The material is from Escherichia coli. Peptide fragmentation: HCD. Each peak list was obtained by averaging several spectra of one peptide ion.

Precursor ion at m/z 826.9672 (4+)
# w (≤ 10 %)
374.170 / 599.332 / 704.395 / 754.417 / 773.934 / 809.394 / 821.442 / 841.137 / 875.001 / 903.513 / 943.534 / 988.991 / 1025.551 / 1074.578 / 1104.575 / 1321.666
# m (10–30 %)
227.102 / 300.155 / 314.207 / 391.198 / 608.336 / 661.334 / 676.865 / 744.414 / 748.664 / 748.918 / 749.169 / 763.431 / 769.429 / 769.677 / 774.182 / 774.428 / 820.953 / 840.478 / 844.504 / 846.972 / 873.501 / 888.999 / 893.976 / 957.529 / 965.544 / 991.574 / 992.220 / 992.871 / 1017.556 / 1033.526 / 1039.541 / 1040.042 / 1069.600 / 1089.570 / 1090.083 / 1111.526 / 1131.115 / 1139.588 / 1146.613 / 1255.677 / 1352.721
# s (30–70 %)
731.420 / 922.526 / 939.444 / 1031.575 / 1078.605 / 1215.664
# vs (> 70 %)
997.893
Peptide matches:
* VLTPEFVARFPNKIINIHHSFLPAFIGAR, probability 99%
PTMs: none
Elemental formula: C158H242N42O36
Intensity explained: 57%
Protein: Formyltetrahydrofolate deformylase (purU, P37051)
Taxon: Escherichia coli
Ion assignments:
y26 3+	997.893
y7	731.420
y10	1078.605
y27 3+	1031.575
y11	1215.664
y24 3+	922.526
y26 4+ isotope	748.918
y9	991.574
y25 3+	965.544
y26 4+ 2nd isotope	749.169
b3	314.207
y11 2+	608.336
y8	844.504
y12	1352.721
y26 4+	748.664
int. PE	227.102
y12 2+	676.865
y27 4+ 2nd isotope	774.428
y22 3+	840.478
y23 3+	873.501
y27 4+ isotope	774.182
y15 2+	846.972
y16 2+	903.513
y11-H2O 2+	599.332
y27 4+	773.934
int. PEF	374.170